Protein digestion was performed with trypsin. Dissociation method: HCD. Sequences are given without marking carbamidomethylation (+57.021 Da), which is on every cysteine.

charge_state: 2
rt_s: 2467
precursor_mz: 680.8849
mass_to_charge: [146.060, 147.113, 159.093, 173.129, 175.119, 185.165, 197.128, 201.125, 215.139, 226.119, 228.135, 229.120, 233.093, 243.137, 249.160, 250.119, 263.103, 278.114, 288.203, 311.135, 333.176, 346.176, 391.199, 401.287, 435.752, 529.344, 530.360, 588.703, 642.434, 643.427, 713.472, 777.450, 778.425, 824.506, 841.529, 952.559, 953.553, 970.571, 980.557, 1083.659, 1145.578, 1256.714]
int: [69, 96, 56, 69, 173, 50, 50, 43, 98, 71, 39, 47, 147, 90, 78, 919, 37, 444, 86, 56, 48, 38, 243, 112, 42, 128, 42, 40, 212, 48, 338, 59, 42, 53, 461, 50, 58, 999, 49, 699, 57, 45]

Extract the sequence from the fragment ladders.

Charge 2+ and m/z 680.8849 put the neutral mass of the precursor at 1359.755 Da.

The y ions, taken from the C-terminus, build up from water plus a proton (19.018):
y1 175.119: +156.101 = R
y2 288.203: +113.084 = L/I
y3 401.287: +113.084 = L/I
y4 529.344: +128.057 = Q
y5 642.434: +113.090 = L/I
y6 713.472: +71.038 = A
y7 841.529: +128.057 = Q
y8 970.571: +129.042 = E
y9 1083.659: +113.088 = L/I
MH+ - last y ion: 277.10 = possibly N + Y (order not shown)

b series | from N-terminus | start H+ (1.007):
b2 278.114: +277.107 = possibly N + Y (order not shown)
b3 391.199: +113.085 = L/I

That gives <gap 277.107>LEQALQLLR; these steps do not settle the rest. L stands for leucine or isoleucine, which have the same mass.

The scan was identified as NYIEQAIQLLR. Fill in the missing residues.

Gap 277.107 -> NY (277.106)
Whole peptide: calculated 1359.751 Da, measured 1359.755.

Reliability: 99%
Identified fragments: y1 (175.119) | internal IE-CO (215.139) | internal IE (243.137) | a2 (250.119) | b2 (278.114) | y2 (288.203) | b3 (391.199) | y3 (401.287) | y4 (529.344) | y5 (642.434) | y6 (713.472) | y7-NH3 (824.506) | y7 (841.529) | y8-H2O (952.559) | y8-NH3 (953.553) | y8 (970.571) | y9 (1083.659)